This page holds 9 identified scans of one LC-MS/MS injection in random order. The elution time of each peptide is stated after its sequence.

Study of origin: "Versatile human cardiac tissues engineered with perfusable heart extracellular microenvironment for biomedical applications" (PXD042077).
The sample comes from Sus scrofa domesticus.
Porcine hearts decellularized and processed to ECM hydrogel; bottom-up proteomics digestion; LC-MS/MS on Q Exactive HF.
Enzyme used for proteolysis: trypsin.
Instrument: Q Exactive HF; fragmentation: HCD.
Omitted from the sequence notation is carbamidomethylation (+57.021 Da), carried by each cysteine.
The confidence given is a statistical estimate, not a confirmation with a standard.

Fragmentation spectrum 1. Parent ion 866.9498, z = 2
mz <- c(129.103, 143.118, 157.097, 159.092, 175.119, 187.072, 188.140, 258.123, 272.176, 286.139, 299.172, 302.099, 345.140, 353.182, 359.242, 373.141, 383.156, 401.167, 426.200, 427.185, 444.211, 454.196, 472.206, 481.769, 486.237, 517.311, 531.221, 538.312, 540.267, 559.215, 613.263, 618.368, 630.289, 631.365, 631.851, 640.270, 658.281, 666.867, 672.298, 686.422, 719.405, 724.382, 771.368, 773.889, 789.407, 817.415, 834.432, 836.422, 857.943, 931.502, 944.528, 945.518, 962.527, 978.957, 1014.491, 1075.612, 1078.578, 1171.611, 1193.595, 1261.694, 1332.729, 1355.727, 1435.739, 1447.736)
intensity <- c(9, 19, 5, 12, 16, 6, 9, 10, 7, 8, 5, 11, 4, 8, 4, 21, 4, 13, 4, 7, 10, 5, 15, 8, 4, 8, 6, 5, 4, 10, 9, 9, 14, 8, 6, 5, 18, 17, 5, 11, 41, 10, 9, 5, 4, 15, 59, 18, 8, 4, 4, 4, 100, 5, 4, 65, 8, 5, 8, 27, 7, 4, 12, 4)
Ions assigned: {"175.119": "y1", "359.242": "y3", "517.311": "y5", "719.405": "y7", "834.432": "y8", "962.527": "y9", "481.769": "y9^2", "1075.612": "y10", "538.312": "y10^2", "1261.694": "y11", "1332.729": "y12", "666.867": "y12^2", "724.382": "y13^2", "817.415": "y15^2", "157.097": "b2", "286.139": "b3", "401.167": "b4", "472.206": "b5", "658.281": "b6", "771.368": "b7", "1014.491": "b9", "944.528": "y9-18", "383.156": "b4-18", "454.196": "b5-18", "640.270": "b6-18", "129.103": "a2", "444.211": "a5", "630.289": "a6", "857.943": "precursor-18^2", "187.072": "internal GE", "258.123": "internal AW", "302.099": "internal GED", "486.237": "internal DAWI", "159.092": "imm W"}
Best hit: VGEDAWIKDTTGTALR [confident]
Eluted at 36.3 min

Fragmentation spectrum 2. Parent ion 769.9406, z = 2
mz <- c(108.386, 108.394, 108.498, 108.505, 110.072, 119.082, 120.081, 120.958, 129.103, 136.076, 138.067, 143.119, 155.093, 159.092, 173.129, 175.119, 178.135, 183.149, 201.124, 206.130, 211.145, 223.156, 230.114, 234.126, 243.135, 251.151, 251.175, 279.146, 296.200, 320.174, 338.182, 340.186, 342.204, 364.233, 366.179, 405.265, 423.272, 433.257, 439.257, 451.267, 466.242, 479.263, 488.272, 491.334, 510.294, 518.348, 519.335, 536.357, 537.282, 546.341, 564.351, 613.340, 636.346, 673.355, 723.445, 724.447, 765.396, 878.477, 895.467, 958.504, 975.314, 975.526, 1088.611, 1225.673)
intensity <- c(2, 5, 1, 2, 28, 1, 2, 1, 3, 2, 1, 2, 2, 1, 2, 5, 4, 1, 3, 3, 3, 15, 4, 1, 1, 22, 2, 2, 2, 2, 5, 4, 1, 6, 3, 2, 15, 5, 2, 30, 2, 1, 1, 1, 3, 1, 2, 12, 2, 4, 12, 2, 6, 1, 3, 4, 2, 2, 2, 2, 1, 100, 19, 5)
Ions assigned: {"175.119": "y1", "466.242": "y3", "537.282": "y4", "636.346": "y5", "765.396": "y6", "878.477": "y7", "975.526": "y8", "488.272": "y8^2", "1088.611": "y9", "1225.673": "y10", "613.340": "y10^2", "201.124": "b2", "451.267": "b4", "564.351": "b5", "958.504": "y8-17", "479.263": "y8-18^2", "296.200": "b3-18", "433.257": "b4-18", "546.341": "b5-18", "173.129": "a2", "423.272": "a4", "536.357": "a5", "183.149": "internal LP-28", "211.145": "internal LP", "223.156": "internal IH-28", "243.135": "internal LE", "251.151": "internal IH", "320.174": "internal SIH-18", "338.182": "internal SIH", "340.186": "internal PLE", "342.204": "internal LEV", "364.233": "internal IHL", "439.257": "internal PLEV", "510.294": "internal PLEVA", "673.355": "internal PLEVAY", "110.072": "imm H", "136.076": "imm Y"}
Best hit: LSIHLPLEVAYQR [confident]
Eluted at 39.4 min

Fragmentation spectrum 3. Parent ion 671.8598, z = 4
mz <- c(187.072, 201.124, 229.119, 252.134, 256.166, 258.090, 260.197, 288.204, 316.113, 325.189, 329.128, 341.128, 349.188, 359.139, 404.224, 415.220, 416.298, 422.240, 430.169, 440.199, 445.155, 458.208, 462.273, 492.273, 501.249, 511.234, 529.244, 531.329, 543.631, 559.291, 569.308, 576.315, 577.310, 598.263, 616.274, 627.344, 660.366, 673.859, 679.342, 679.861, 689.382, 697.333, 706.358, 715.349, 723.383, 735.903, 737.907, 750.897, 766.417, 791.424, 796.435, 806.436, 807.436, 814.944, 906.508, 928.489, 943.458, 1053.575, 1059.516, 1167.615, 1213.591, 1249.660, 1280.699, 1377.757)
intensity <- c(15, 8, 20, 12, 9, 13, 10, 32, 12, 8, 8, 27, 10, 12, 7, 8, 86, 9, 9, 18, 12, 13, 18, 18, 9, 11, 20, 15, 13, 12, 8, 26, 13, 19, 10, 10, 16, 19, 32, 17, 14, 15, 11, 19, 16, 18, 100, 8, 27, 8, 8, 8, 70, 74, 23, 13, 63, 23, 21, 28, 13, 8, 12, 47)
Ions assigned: {"416.298": "y3", "531.329": "y4", "660.366": "y5", "807.436": "y6", "404.224": "y6^2", "906.508": "y7", "1053.575": "y8", "1167.615": "y9", "1280.699": "y10", "1377.757": "y11", "689.382": "y11^2", "737.907": "y12^2", "492.273": "y12^3", "766.417": "y13^2", "814.944": "y14^2", "543.631": "y14^3", "329.128": "b3", "529.244": "b5", "616.274": "b6", "715.349": "b7", "943.458": "b9", "806.436": "y14-17^2", "1249.660": "y22-18^2", "511.234": "b5-18", "598.263": "b6-18", "697.333": "b7-18", "501.249": "a5", "201.124": "internal TV", "229.119": "internal LD", "252.134": "internal PGP", "258.090": "internal PC", "325.189": "internal PIN", "341.128": "internal PCT-18", "349.188": "internal PGPP", "359.139": "internal PCT", "415.220": "internal SVLD", "422.240": "internal PPIN", "458.208": "internal PCTV", "462.273": "internal PGPPI", "569.308": "internal PPINF", "576.315": "internal PGPPIN"}
Best hit: APCTVSVLDIPGPPINFVFEDIRK [confident]
Eluted at 46.7 min

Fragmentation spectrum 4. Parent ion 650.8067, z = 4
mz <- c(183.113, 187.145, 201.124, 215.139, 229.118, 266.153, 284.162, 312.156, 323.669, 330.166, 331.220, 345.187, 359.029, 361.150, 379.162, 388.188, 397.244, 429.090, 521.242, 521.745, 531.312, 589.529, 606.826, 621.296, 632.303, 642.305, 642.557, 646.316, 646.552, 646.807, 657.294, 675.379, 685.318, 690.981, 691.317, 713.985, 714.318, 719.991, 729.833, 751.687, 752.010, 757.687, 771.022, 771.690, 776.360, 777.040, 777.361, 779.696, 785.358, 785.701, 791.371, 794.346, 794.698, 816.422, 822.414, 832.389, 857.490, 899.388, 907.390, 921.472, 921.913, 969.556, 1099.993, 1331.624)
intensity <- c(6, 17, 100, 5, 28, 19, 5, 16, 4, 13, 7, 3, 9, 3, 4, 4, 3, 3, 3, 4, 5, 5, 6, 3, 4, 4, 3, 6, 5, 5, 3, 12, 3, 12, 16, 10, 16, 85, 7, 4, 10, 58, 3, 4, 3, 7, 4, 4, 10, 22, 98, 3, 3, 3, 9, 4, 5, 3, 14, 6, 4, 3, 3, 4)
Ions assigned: {"331.220": "y2", "266.153": "y4^2", "323.669": "y5^2", "388.188": "y6^2", "521.242": "y8^2", "621.296": "y10^2", "729.833": "y12^2", "794.346": "y13^2", "907.390": "y15^2", "657.294": "y16^3", "690.981": "y17^3", "719.991": "y18^3", "757.687": "y19^3", "791.371": "y20^3", "229.118": "b2", "330.166": "b3", "714.318": "b19^3", "312.156": "b3-18", "201.124": "a2", "646.552": "precursor-17^4", "187.145": "internal LT-28", "215.139": "internal LT", "345.187": "internal STR", "521.745": "y8^2 isotope", "646.807": "precursor-17^4 isotope", "691.317": "y17^3 isotope"}
Best hit: DLTLSTRPEEGCSLHEEDAERR [confident]
Eluted at 30.9 min

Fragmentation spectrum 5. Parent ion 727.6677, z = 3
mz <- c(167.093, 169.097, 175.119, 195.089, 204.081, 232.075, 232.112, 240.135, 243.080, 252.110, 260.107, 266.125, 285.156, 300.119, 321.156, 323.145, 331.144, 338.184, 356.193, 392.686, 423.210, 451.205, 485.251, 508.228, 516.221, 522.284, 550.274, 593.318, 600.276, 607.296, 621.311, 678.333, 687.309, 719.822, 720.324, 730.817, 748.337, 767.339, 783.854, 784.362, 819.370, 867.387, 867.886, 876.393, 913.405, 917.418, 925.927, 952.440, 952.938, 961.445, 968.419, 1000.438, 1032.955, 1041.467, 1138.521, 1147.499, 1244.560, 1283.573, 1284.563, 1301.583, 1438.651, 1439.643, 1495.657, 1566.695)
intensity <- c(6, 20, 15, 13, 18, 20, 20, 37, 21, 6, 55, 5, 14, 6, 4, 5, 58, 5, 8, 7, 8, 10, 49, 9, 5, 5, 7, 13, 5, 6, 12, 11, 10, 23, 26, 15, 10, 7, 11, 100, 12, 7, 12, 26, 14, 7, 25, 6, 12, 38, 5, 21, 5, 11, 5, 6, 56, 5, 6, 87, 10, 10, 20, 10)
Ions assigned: {"175.119": "y1", "338.184": "y2", "485.251": "y3", "600.276": "y4", "687.309": "y5", "784.362": "y6", "392.686": "y6^2", "913.405": "y7", "1000.438": "y8", "1147.499": "y9", "1244.560": "y10", "1301.583": "y11", "1438.651": "y12", "719.822": "y12^2", "1495.657": "y13", "748.337": "y13^2", "1566.695": "y14", "783.854": "y14^2", "819.370": "y15^2", "876.393": "y16^2", "925.927": "y17^2", "961.445": "y18^2", "1041.467": "y19^2", "260.107": "b2", "331.144": "b3", "321.156": "y2-17", "767.339": "y6-17", "1283.573": "y11-18", "1284.563": "y11-17", "867.387": "y16-18^2", "867.886": "y16-17^2", "917.418": "y17-17^2", "952.440": "y18-18^2", "952.938": "y18-17^2", "1032.955": "y19-17^2", "232.112": "a2", "167.093": "internal GH-28", "195.089": "internal GH", "204.081": "internal CA-28", "232.075": "internal CA", "252.110": "internal GHG", "266.125": "internal AGH", "285.156": "internal AVN", "300.119": "internal PSD", "323.145": "internal AGHG", "356.193": "internal AVNA", "720.324": "y12^2 isotope", "1439.643": "y12 isotope"}
Best hit: VCAVNAAGHGPFSEPSDFYR [confident]
Eluted at 35.7 min

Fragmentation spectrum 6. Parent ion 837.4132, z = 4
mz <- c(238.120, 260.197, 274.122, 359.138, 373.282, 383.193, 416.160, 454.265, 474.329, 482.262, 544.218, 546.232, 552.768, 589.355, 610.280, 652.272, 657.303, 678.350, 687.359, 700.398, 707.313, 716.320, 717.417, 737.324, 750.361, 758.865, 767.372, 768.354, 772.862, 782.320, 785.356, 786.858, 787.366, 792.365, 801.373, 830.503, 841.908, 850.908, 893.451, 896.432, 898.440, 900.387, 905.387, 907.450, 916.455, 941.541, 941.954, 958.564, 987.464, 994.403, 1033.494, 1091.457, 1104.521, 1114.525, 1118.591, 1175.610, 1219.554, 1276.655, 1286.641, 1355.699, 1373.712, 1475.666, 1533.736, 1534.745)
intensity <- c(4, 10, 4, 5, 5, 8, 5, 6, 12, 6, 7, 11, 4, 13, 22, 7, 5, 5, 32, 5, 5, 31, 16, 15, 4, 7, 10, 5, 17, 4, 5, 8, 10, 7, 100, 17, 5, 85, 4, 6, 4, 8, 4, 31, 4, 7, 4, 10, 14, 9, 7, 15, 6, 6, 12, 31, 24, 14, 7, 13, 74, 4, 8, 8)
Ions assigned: {"260.197": "y2", "373.282": "y3", "474.329": "y4", "589.355": "y5", "717.417": "y6", "830.503": "y7", "958.564": "y8", "1118.591": "y9", "1175.610": "y10", "1276.655": "y11", "1373.712": "y12", "687.359": "y12^2", "1533.736": "y13", "767.372": "y13^2", "896.432": "b9", "1033.494": "b10", "1104.521": "b11", "552.768": "b11^2", "1219.554": "b12", "610.280": "b12^2", "716.320": "b14^2", "772.862": "b15^2", "801.373": "b16^2", "850.908": "b17^2", "907.450": "b18^2", "987.464": "b19^2", "1355.699": "y12-18", "678.350": "y12-18^2", "758.865": "y13-17^2", "893.451": "y16-17^2", "707.313": "b14-18^2", "792.365": "b16-18^2", "841.908": "b17-18^2", "898.440": "b18-18^2", "274.122": "internal CL", "359.138": "internal CPT", "383.193": "internal PDLG", "416.160": "internal CPTG", "482.262": "internal PDLGV", "544.218": "internal PTGCQ", "657.303": "internal PTGCQL", "1534.745": "y13 isotope"}
Best hit: KPPDAGGCLHADPDLGVLCPTGCQLQDTLLK [confident]
Eluted at 39.9 min

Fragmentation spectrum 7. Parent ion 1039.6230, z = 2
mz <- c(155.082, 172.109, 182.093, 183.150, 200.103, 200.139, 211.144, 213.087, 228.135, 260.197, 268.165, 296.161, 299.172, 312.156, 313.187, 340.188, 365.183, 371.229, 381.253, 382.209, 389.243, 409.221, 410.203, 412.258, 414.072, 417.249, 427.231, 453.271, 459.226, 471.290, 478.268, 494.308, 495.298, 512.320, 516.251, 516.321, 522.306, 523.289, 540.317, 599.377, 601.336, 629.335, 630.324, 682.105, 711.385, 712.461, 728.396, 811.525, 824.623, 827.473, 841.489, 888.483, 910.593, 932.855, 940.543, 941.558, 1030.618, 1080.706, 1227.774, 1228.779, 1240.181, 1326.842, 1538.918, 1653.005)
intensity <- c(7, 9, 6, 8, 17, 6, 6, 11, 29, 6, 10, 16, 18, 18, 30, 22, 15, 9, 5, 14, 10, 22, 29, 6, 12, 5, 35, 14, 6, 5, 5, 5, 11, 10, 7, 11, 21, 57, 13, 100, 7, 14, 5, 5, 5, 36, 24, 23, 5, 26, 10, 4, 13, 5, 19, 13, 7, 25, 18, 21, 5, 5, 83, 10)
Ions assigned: {"260.197": "y2", "389.243": "y3", "599.377": "y5", "712.461": "y6", "811.525": "y7", "910.593": "y8", "1080.706": "y10", "1227.774": "y11", "1326.842": "y12", "1538.918": "y14", "200.103": "b2", "313.187": "b3", "427.231": "b4", "540.317": "b5", "371.229": "y3-18", "182.093": "b2-18", "296.161": "b3-17", "409.221": "b4-18", "410.203": "b4-17", "522.306": "b5-18", "523.289": "b5-17", "172.109": "a2", "512.320": "a5", "1030.618": "precursor-18^2", "183.150": "internal LP-28", "200.139": "internal LN-28", "211.144": "internal LP", "213.087": "internal PD", "228.135": "internal LN", "299.172": "internal ALN", "312.156": "internal PDV", "340.188": "internal PLE", "412.258": "internal ALNL", "417.249": "internal VFGL", "453.271": "internal LPLE", "459.226": "internal PDVF", "629.335": "internal PDVFGL", "1228.779": "y11 isotope"}
Best hit: QALNLPDVFGLVVLPLELK [confident]
Eluted at 54.5 min

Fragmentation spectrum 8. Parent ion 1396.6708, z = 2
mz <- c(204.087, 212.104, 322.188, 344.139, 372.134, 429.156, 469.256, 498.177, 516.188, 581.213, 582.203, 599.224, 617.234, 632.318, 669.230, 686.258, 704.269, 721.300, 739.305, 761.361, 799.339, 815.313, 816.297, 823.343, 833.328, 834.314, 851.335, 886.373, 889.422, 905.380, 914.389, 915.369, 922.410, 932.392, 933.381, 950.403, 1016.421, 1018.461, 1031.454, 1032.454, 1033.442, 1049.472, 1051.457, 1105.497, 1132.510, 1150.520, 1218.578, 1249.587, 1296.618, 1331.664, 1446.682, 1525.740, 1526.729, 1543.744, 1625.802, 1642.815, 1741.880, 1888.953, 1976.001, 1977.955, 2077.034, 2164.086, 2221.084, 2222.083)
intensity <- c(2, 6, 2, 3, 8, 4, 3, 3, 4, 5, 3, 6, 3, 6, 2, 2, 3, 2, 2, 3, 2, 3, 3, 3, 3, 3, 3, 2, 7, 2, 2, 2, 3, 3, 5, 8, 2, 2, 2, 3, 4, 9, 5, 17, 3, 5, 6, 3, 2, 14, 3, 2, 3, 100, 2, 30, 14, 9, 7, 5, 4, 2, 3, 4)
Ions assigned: {"322.188": "y2", "469.256": "y3", "632.318": "y4", "761.361": "y5", "889.422": "y6", "1018.461": "y7", "1105.497": "y8", "1218.578": "y9", "1331.664": "y10", "1446.682": "y11", "1543.744": "y12", "1642.815": "y13", "1741.880": "y14", "1888.953": "y15", "1976.001": "y16", "2077.034": "y17", "2221.084": "y19", "1296.618": "y22^2", "1051.457": "b10", "1150.520": "b11", "1249.587": "b12", "1525.740": "y12-18", "1526.729": "y12-17", "1625.802": "y13-17", "799.339": "b8-18", "886.373": "b9-18", "1033.442": "b10-18", "1132.510": "b11-18", "212.104": "internal PN", "372.134": "internal PNC", "429.156": "internal PNCG", "516.188": "internal PNCGS", "617.234": "internal PNCGST", "2222.083": "y19 isotope"}
Best hit: VTPNCGSTSFVVPDLISEQEYFFR [confident]
Eluted at 48.2 min

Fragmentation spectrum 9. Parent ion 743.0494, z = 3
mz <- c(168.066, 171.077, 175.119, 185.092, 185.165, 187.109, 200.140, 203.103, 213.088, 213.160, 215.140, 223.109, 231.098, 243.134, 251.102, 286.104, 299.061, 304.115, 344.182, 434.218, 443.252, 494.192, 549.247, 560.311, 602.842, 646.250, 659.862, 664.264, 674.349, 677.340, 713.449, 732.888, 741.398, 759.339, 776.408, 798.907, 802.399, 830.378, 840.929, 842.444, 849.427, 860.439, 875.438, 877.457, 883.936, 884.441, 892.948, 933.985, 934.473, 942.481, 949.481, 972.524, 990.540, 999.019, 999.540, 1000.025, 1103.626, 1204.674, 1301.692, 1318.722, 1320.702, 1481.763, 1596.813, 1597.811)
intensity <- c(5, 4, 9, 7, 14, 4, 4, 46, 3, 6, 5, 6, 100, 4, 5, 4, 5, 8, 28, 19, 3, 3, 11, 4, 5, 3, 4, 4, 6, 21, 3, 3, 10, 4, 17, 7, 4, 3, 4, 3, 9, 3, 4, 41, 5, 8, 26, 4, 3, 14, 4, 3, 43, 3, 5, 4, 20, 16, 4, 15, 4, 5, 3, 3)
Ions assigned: {"175.119": "y1", "434.218": "y3", "549.247": "y4", "677.340": "y5", "776.408": "y6", "877.457": "y7", "990.540": "y8", "1103.626": "y9", "1204.674": "y10", "602.842": "y10^2", "1318.722": "y11", "659.862": "y11^2", "741.398": "y12^2", "1596.813": "y13", "798.907": "y13^2", "849.427": "y14^2", "892.948": "y15^2", "942.481": "y16^2", "999.019": "y17^2", "231.098": "b2", "344.182": "b3", "443.252": "b4", "860.439": "y7-17", "972.524": "y8-18", "1301.692": "y11-17", "732.888": "y12-17^2", "883.936": "y15-18^2", "884.441": "y15-17^2", "213.088": "b2-18", "203.103": "a2", "185.165": "internal IV-28", "187.109": "internal VS", "213.160": "internal IV", "215.140": "internal TL", "243.134": "internal EI", "286.104": "internal STD-18", "304.115": "internal STD", "494.192": "internal TDYN", "1597.811": "y13 isotope"}
Best hit: TEIVSTDYNTLLTVKDCVR [confident]
Eluted at 38.6 min